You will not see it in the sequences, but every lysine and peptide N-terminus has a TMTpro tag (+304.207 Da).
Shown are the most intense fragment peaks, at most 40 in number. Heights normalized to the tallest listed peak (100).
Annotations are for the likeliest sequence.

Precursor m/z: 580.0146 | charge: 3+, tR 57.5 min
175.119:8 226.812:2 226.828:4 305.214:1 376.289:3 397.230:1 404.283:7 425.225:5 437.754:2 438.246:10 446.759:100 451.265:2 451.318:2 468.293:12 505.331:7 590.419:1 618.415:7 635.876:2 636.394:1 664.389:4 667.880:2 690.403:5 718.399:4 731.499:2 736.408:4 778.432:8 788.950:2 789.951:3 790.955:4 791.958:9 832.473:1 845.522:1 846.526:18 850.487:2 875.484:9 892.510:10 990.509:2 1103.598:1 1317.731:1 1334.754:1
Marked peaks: 175.119 -> y1 +R; 468.293 -> y4 +PPV; 892.510 -> y8; 446.759 -> y8++; 1334.754 -> y12; 667.880 -> y12++; 404.283 -> b1 +V; 505.331 -> b2 +T; 618.415 -> b3 +I; 731.499 -> b4 +I; 846.526 -> b5 +D; 635.876 -> b9++; 451.265 -> y4-NH3; 664.389 -> y6-NH3; 778.432 -> y7-NH3; 875.484 -> y8-NH3; 438.246 -> y8-NH3++; 990.509 -> y9-NH3; 1103.598 -> y10-NH3; 1317.731 -> y12-NH3; 376.289 -> a1; 590.419 -> a3; 425.225 -> internal-PNGR; 305.214 -> intact tag
ID: VTIIDPNGRPPVR
ID confidence: 0.99
Alternatives: none
PTMs: only the fixed ones
Calculated monoisotopic mass: 1737.0222 Da
Matched intensity: 83%
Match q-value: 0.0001
Precursor neutral mass: 1737.022 Da
Residues the ladder does not order: P6-R9, P10-V12

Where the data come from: Proteins were subjected to digestion with trypsin. Spectrometer: Orbitrap Fusion Lumos.